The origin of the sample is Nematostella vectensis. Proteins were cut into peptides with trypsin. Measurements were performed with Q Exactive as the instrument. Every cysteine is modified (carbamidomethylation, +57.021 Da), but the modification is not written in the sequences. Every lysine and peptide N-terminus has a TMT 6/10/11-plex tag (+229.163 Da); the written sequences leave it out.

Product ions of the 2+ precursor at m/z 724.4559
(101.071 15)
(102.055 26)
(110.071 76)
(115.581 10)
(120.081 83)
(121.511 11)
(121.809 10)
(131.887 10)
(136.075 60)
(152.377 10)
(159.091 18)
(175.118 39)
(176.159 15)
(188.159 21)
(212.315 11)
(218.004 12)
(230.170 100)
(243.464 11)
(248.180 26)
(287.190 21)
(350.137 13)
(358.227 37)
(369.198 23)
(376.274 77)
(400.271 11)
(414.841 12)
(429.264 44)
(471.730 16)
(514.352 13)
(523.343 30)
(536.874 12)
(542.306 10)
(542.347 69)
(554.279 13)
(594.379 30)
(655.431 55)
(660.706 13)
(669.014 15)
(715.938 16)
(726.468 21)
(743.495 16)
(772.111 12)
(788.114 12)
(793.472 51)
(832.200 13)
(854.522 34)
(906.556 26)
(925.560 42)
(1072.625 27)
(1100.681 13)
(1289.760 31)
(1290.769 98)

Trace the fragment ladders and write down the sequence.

Precursor m/z = 724.4559, charge = 2+, neutral mass = 1446.897 Da.

Start at 19.018 (water plus a proton) and follow the y series from the C-terminus:
y1 376.274: +357.256 = K(+229.16)
y2 523.343: +147.069 = F
y3 594.379: +71.036 = A
y5 793.472: +199.093 = possibly A + Q
y6 906.556: +113.084 = L/I
The last y ion falls 541.35 short of MH+, which corresponds to maybe R + R, after taking off the terminal +229.16

b ions: N-terminus first, starting mass one proton (1.007):
b1 287.190: +286.183 = G with the terminal +229.16
b2 358.227: +71.037 = A
b3 429.264: +71.037 = A
b4 542.347: +113.083 = L/I
b5 655.431: +113.084 = L/I
b6 726.468: +71.037 = A
b7 854.522: +128.054 = Q
b8 925.560: +71.038 = A
b9 1072.625: +147.065 = F
Difference between MH+ less water and the last b ion: 357.27 = K(+229.16)

The spectrum matches GAALLAQAFK, whose calculated mass is 1446.896 Da. The masses do not tell L from I, so that choice is not read from the ladders.

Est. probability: 0.99
Peak annotations: y1 = 376.274; y2 = 523.343; y3 = 594.379; y5 = 793.472; y6 = 906.556; b1 = 287.190; b2 = 358.227; b3 = 429.264; b4 = 542.347; b5 = 655.431; b6 = 726.468; b7 = 854.522; b8 = 925.560; b9 = 1072.625; a4 = 514.352; precursor-17^2 = 715.938; immonium Q = 101.071; immonium F = 120.081; whole tag = 230.170